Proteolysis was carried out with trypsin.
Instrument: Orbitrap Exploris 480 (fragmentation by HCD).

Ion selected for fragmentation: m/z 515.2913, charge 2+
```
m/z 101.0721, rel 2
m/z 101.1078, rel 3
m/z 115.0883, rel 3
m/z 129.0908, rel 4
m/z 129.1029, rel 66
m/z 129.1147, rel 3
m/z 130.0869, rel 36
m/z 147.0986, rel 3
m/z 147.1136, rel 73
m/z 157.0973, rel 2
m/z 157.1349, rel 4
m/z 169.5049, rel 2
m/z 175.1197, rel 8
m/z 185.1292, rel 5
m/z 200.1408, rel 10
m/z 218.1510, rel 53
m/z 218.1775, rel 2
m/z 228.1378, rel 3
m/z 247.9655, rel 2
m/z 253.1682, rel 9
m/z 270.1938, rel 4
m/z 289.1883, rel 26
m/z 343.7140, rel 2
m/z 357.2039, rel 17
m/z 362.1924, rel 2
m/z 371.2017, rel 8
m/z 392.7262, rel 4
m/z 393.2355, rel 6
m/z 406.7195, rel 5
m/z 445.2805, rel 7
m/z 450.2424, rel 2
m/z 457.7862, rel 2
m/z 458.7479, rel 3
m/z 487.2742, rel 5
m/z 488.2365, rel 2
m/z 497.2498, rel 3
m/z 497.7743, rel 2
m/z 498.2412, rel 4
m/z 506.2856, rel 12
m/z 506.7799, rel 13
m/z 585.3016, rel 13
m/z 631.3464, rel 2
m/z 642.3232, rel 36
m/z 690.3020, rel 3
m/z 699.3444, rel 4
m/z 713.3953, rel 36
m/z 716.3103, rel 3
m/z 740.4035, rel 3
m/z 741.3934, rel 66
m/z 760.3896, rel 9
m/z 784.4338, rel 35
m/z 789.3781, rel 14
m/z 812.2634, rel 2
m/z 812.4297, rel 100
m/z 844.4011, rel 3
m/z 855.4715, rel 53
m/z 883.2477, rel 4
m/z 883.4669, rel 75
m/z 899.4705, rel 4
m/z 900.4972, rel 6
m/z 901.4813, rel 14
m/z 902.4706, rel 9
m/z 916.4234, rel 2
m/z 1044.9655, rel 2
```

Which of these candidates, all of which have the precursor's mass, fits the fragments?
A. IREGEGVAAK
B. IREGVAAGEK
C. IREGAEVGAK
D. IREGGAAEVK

A; IREGEGVAAK.

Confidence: confident
Fragment ions: 101.1078 K immonium, 129.1029 y1-H2O, 129.1147 R immonium, 130.0869 y1-NH3, 147.1136 y1, 157.0973 GV internal, 200.1408 y2-H2O, 218.1510 y2, 253.1682 b2-NH3, 270.1938 b2, 289.1883 y3, 362.1924 b7-H2O++, 371.2017 b7++, 406.7195 b8++, 445.2805 y5, 458.7479 y9++, 506.2856 parent-H2O++, 506.7799 parent-NH3++, 585.3016 b5, 631.3464 y7, 642.3232 b6, 713.3953 a7, 741.3934 b7, 760.3896 y8, 784.4338 a8, 812.4297 b8, 855.4715 a9, 883.4669 b9, 899.4705 y9-NH3